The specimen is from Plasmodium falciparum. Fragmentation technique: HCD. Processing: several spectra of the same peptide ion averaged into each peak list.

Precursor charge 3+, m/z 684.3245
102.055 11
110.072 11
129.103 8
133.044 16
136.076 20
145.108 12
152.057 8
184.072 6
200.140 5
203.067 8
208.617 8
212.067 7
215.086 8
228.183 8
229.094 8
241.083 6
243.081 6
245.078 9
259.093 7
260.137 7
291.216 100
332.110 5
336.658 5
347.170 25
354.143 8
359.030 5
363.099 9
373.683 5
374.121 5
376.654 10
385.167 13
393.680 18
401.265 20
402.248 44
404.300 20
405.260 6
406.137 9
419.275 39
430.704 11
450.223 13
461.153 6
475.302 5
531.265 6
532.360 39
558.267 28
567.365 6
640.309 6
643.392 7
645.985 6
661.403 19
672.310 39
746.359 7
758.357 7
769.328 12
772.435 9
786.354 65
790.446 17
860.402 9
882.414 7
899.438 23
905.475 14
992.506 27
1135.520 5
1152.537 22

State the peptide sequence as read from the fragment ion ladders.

Precursor at m/z 684.3245 and 3+, hence neutral mass 2049.952 Da.

From the C-terminus, the y series, with water plus one proton (19.018) as its origin:
y1 291.216: +272.198 = K(+144.10)
y2 419.275: +128.059 = Q
y3 532.360: +113.085 = L/I
y4 661.403: +129.043 = E
y5 790.446: +129.043 = E
y6 905.475: +115.029 = D
y7 992.506: +87.031 = S
y ion 1152.537: +160.031 = perhaps C + G (order unknown)
How far from the last y ion to MH+? 898.42 = a gap, left open

From a start of one proton (1.007), the b ions read from the N-terminal end:
b1 260.137: +259.130 = D with the terminal +144.10
b2 347.170: +87.033 = S
b4 558.267: +211.097 = perhaps N + P (order unknown)
b5 672.310: +114.043 = N
b6 786.354: +114.044 = N
b7 899.438: +113.084 = L/I

What the steps support is (itraq4)-DS[211.097 Da]NNL[160.031 Da]SDEELQK(itraq4); they leave the rest open. Each L may be isoleucine.

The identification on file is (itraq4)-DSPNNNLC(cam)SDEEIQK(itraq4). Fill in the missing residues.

PN weighs 211.096, for the gap of 211.097.
C(cam) weighs 160.031, for the gap of 160.031.
Calculated mass 2049.952 Da; observed 2049.952 Da.

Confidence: very high
Annotated peaks: 291.216 y1 +K(itraq4), 419.275 y2 +Q, 532.360 y3 +I, 661.403 y4 +E, 790.446 y5 +E, 905.475 y6 +D, 992.506 y7 +S, 1152.537 y8 +C(cam), 260.137 b1 +(itraq4)-D, 347.170 b2 +S, 558.267 b4 +PN, 672.310 b5 +N, 786.354 b6 +N, 899.438 b7 +L, 401.265 y2-H2O, 402.248 y2-NH3, 643.392 y4-H2O, 772.435 y5-H2O, 1135.520 y8-NH3, 769.328 b6-NH3, 882.414 b7-NH3, 758.357 a6, 203.067 SD internal, 229.094 NN internal, 241.083 EE-H2O internal, 245.078 DE internal, 259.093 EE internal, 332.110 SDE internal, 363.099 C(cam)SD internal, 374.121 DEE internal, 461.153 SDEE internal, 102.055 imm(E), 133.044 imm(C(cam)), 145.108 cleaved tag